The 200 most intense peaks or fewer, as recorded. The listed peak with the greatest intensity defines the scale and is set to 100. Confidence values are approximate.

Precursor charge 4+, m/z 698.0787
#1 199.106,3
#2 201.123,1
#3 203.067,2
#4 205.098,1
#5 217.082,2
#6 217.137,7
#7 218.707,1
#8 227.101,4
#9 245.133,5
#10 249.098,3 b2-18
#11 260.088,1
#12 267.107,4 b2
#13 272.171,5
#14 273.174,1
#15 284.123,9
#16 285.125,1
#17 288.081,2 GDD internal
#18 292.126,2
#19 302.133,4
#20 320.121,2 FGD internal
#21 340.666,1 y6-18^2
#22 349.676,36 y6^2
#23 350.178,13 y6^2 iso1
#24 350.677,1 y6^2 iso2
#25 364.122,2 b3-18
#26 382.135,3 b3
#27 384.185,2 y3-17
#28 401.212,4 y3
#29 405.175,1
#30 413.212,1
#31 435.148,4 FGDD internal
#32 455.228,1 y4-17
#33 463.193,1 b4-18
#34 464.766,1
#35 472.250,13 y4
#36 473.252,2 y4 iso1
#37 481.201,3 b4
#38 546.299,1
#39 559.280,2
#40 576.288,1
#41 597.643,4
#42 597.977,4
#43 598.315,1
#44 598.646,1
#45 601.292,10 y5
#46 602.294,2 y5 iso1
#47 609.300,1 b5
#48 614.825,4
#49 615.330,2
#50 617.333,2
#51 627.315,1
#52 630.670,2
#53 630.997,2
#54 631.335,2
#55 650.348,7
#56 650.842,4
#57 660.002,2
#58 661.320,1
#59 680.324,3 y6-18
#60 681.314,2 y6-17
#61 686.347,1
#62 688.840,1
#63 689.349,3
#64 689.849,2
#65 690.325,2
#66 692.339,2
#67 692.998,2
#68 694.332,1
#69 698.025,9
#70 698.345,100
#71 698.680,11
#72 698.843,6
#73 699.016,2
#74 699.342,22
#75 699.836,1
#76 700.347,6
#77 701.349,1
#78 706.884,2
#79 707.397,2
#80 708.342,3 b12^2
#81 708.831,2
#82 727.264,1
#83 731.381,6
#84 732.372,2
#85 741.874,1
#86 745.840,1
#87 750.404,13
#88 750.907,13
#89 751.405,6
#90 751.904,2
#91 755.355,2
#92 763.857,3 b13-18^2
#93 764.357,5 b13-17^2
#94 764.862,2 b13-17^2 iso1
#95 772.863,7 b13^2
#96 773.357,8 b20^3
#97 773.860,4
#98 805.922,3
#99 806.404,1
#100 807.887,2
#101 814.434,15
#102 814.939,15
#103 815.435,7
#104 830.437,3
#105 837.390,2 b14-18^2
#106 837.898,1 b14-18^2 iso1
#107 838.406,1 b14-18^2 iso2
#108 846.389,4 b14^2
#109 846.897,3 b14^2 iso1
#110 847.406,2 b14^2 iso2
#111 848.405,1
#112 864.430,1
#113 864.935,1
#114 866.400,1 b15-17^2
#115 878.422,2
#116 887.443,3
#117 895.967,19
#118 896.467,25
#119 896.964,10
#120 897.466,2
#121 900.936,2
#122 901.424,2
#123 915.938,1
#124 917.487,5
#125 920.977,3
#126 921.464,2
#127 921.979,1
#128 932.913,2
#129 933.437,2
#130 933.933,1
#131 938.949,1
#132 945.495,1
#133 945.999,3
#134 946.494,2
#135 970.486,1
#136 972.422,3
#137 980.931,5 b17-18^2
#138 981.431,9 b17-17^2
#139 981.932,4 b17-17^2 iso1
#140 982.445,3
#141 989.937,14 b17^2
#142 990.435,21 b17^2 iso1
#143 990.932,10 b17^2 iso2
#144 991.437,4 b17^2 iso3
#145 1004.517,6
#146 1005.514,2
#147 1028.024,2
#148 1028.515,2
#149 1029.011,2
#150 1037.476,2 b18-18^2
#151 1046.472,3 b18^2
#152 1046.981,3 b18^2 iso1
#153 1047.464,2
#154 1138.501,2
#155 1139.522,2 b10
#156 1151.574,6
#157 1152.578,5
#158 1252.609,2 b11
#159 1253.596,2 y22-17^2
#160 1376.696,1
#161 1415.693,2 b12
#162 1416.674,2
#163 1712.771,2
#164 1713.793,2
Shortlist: {"EHDVKKEDGTLYEFGDDIPEAPER": 0.99}
Modified residues: none
Theoretical neutral mass: 2788.2828 Da
Precursor error: +1.0 ppm
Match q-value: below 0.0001
Neutral mass: 2788.286 Da
Residues the ladder does not order: E1-H2, K6-T10, G15-D17, P22-R24

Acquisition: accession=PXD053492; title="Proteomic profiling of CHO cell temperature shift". The sample was sourced from Cricetulus griseus. Conditions of this sample: strain: CHO-K1 (monoclonal antibody producing); material: cells; medium: SFM-II; treatment: 37 °C (no shift). Digestion of the proteins employed trypsin. Which instrument and fragmentation? Orbitrap Eclipse and HCD.